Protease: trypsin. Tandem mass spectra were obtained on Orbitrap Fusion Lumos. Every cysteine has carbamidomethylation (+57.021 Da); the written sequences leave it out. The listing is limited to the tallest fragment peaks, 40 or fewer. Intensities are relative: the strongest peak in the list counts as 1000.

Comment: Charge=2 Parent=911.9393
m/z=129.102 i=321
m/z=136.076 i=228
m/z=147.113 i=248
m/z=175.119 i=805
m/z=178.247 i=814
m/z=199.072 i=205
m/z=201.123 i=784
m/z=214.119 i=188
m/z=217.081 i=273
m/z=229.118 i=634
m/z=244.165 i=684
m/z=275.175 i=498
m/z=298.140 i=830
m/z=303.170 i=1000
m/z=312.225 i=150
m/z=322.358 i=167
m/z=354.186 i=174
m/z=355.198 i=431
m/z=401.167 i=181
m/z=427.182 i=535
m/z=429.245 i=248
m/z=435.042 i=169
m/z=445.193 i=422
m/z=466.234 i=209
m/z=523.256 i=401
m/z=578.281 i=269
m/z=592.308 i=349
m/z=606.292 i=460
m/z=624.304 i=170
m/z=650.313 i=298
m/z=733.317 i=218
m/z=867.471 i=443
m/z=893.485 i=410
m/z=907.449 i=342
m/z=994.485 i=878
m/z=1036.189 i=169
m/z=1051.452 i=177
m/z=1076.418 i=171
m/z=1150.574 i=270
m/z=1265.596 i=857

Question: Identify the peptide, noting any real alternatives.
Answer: DLSEIDGVSGTVNYEPK (high)

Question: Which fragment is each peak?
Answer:
* 129.102 = y1-H2O
* 136.076 = Y immonium
* 147.113 = y1
* 199.072 = internal SE-H2O
* 201.123 = a2
* 214.119 = internal VN
* 217.081 = internal SE
* 229.118 = b2
* 244.165 = y2
* 298.140 = b3-H2O
* 355.198 = y3-H2O
* 427.182 = b4-H2O
* 445.193 = b4
* 624.304 = y12-H2O^2
* 650.313 = y5
* 907.449 = y8
* 994.485 = y9
* 1150.574 = y11
* 1265.596 = y12

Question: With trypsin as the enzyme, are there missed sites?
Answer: It has none.